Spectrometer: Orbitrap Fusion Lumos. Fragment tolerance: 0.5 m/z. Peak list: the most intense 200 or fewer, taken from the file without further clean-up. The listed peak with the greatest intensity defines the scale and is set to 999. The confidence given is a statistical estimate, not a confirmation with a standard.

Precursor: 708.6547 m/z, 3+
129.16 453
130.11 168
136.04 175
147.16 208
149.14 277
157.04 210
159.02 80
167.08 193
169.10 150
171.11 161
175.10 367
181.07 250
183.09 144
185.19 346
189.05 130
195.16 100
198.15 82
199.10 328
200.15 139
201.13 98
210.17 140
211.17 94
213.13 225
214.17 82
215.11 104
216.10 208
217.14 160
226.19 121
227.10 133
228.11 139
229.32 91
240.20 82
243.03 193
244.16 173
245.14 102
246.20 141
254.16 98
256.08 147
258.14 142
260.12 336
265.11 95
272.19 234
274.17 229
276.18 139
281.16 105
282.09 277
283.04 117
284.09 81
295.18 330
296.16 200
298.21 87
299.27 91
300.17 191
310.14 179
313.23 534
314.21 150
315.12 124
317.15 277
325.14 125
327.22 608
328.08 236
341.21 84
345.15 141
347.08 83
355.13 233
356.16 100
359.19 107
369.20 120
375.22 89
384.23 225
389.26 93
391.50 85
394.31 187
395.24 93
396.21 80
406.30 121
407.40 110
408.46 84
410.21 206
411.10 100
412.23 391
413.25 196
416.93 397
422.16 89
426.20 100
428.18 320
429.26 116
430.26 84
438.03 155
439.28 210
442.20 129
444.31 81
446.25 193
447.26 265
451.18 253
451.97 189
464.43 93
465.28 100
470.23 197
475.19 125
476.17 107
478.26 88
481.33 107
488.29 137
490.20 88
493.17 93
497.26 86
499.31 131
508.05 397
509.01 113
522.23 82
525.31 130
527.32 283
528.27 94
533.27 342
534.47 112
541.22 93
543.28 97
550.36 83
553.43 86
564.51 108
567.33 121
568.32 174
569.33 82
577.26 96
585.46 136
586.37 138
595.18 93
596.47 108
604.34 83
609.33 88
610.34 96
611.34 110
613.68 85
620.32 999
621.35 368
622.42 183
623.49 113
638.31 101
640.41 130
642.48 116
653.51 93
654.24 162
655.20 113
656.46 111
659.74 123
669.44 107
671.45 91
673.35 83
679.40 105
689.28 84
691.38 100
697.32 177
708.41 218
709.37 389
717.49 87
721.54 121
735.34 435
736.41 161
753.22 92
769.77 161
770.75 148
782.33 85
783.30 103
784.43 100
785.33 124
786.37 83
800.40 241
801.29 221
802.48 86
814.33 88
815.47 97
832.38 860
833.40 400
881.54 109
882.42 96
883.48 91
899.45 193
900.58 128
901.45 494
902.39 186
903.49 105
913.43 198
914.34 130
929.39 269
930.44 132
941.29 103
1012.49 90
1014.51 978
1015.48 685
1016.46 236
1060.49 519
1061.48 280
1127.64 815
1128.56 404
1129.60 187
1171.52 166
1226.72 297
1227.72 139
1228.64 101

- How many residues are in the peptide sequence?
  20 residues.

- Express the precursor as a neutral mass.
  2122.942 Da = 3 × (m/z − 1.00728).

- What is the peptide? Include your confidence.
  ESGVDPSQVLLS(ph)PDSSEAAR (confidence 99%)

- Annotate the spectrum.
  175.10 y1, 189.05 a2, 199.10 b2-H2O, 246.20 y2, 256.08 b3-H2O, 274.17 b3, 317.15 y3, 355.13 b4-H2O, 416.93 y8++, 446.25 y4, 470.23 b5-H2O, 488.29 b5, 533.27 y5, 534.47 y5 M+1, 620.32 y6, 621.35 y6 M+1, 735.34 y7, 736.41 y7 M+1, 782.33 b8-H2O, 800.40 b8, 832.38 y8, 833.40 y8 M+1, 899.45 b9, 900.58 b9 M+1, 901.45 y9-H3PO4, 902.39 y9-H3PO4 M+1, 1012.49 b10

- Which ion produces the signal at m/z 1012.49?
  The identity of the m/z 1012.49 peak is b10: the first 10 residues (ESGVDPSQVL), charge 1+.

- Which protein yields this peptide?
  Sperm-associated antigen 1 (Spag1, Q80ZX8), residues 692 to 711.

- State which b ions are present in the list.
  b3, b5, b8, b9 and b10.

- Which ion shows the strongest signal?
  The ion y6 gives the peak at m/z 620.32; it corresponds to the last 6 residues (SSEAAR), charge 1+.